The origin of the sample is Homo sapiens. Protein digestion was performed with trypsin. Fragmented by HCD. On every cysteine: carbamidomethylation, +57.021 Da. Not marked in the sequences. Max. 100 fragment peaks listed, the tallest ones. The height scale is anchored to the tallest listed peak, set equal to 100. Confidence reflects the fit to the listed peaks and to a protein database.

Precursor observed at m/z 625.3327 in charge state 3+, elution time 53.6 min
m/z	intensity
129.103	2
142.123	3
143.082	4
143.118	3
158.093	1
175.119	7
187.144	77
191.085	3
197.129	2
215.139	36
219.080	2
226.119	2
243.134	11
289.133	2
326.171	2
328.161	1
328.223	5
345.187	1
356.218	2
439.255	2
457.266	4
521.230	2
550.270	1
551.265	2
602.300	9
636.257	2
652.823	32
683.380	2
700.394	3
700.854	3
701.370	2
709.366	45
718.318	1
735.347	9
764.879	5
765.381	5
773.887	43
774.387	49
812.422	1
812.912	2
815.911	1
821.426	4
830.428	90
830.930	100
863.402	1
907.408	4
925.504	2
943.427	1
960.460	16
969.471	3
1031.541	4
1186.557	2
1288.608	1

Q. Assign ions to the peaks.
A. 175.119 y1 +R, 551.265 y5, 735.347 y7 +PS, 863.402 y8 +Q, 960.460 y9 +P, 602.300 y11++ +SR, 652.823 y12++ +T, 709.366 y13++ +I, 773.887 y14++ +E, 830.428 y15++ +L, 215.139 b2 +TI, 328.223 b3 +L, 457.266 b4 +E, 158.093 y1-NH3, 289.133 y2-NH3, 718.318 y7-NH3, 943.427 y9-NH3, 550.270 y10-NH3++, 1186.557 y11-NH3, 700.854 y13-NH3++, 764.879 y14-H2O++, 765.381 y14-NH3++, 821.426 y15-H2O++, 197.129 b2-H2O, 439.255 b4-H2O, 187.144 a2, 226.119 int(PQ), 243.134 int(LE), 345.187 int(TSR), 356.218 int(ILE), 774.387 y14++ M+1, 830.930 y15++ M+1

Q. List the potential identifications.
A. TILEITSRPQPSSSAMR
Assignment confidence: confident, 99%